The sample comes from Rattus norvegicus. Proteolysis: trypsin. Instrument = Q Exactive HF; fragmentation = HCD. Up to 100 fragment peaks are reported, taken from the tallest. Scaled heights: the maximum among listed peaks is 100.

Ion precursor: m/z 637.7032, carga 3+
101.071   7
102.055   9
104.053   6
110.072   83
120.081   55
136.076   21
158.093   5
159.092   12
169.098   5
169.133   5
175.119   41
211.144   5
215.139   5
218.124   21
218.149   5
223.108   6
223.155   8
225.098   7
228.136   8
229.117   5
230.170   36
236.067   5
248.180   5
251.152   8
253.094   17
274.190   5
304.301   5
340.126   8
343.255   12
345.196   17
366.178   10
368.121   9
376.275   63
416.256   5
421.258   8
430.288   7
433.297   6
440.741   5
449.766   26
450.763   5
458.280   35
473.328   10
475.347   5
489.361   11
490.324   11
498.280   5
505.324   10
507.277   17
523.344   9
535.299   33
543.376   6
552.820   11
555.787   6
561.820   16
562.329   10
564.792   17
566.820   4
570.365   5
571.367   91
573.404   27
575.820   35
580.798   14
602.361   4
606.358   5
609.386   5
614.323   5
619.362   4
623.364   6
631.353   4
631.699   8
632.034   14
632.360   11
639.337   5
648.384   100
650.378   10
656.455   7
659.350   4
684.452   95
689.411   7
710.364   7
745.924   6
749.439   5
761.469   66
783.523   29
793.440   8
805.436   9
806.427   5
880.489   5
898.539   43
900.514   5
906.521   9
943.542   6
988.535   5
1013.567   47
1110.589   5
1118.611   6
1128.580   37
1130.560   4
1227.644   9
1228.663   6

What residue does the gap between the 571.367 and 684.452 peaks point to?
Difference 113.085, in line with leucine or isoleucine (L/I) (residue mass 113.084).

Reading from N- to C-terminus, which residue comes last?
Arginine, R.

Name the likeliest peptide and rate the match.
(tmt)-DILLVN(deam)DHLLNFVR, 0.98

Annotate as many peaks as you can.
immonium H	110.072
immonium F	120.081
y1-17	158.093
y1	175.119
int(HL-28)	223.155
int(DH-28)	225.098
int(LN)	228.136
whole tag	230.170
int(HL)	251.152
int(DH)	253.094
y2	274.190
b1	345.196
int(DHL)	366.178
int(N(deam)DH)	368.121
y3	421.258
a2	430.288
y7^2	449.766
b2	458.280
y8-18^2	498.280
y8^2	507.277
y4	535.299
a3	543.376
y9-18^2	555.787
y9^2	564.792
b8-18^2	566.820
b3	571.367
b8^2	575.820
y10^2	614.323
b9-18^2	623.364
y5-17	631.353
precursor-18^3	631.699
precursor-17^3	632.034
b9^2	632.360
y5	648.384
a4	656.455
b4	684.452
b11^2	745.924
y6	761.469
b5	783.523
b6	898.539
b7	1013.567
y9	1128.580
y10	1227.644

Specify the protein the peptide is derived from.
Sister chromatid cohesion protein PDS5 homolog B (Pds5b, Q6TRW4), residues 381 to 394 (shared; other genes: 1).

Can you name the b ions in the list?
b1, b2, b3, b4, b5, b6, b7, b8, b9 and b11.